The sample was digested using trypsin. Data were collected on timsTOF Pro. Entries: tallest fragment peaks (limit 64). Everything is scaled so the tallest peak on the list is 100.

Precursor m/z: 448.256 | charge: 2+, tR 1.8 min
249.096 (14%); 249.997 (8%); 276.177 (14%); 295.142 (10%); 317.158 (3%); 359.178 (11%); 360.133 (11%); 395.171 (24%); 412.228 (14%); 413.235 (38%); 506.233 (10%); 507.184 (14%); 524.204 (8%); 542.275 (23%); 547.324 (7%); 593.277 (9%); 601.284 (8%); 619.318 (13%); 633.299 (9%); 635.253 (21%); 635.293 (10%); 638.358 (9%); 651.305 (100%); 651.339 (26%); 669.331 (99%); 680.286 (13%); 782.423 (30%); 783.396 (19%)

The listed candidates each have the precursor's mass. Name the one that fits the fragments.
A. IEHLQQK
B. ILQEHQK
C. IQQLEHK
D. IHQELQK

Choose B, ILQEHQK. How many b and y ions does each candidate match? 1 for A, 3 for B, 1 for C and 1 for D.

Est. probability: 0.90
Assignments:
412.228	y3
669.331	y5
782.423	y6
395.171	int(QEH)